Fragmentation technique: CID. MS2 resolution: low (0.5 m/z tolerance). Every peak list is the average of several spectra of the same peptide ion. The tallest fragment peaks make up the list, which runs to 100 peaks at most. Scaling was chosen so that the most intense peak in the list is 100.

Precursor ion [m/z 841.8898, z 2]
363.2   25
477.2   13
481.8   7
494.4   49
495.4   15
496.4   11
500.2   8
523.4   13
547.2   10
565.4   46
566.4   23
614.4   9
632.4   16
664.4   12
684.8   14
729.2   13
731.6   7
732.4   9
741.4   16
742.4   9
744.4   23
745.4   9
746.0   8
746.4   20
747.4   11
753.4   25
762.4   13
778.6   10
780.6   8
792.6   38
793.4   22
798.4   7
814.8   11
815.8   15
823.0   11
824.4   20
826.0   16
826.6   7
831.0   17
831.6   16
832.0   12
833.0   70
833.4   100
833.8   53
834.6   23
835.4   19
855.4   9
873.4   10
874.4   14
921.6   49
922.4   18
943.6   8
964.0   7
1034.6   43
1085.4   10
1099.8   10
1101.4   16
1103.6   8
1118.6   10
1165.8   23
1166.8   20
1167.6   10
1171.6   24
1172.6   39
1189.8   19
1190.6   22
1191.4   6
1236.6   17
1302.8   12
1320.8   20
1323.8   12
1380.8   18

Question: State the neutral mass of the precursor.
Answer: In daltons, 1681.765, from (m/z − 1.00728) × 2.

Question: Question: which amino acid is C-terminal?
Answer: K (lysine).

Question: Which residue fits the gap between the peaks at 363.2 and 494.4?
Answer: The residue mass of methionine (M) is 131.0, which matches the gap of 131.2.

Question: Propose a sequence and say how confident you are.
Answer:
1) SNTGSAMLEQVAMTDK (prob. 99%)

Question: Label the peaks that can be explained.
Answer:
y3+	363.2
y4+	494.4
y4+ isotope	495.4
y5+	565.4
y5+ isotope	566.4
b7-NH3+	632.4
y6+	664.4
b8-H2O+	744.4
b8-H2O+ isotope	745.4
b8+	762.4
y7+	792.6
y7+ isotope	793.4
y15++	798.4
precursor-H2O++	833.0
y8+	921.6
y8+ isotope	922.4
y9+	1034.6
b11+	1118.6
y10+	1165.8
y10+ isotope	1166.8
b12-H2O+	1171.6
b12-NH3+	1172.6
b12+	1189.8
y11+	1236.6
b13-H2O+	1302.8
b13+	1320.8
y12+	1323.8
y13+	1380.8

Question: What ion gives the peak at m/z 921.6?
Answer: Assignment for m/z 921.6: y8+, i.e. the last 8 residues (EQVAMTDK), charge 1+.

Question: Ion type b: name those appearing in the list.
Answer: b8, b11, b12 and b13.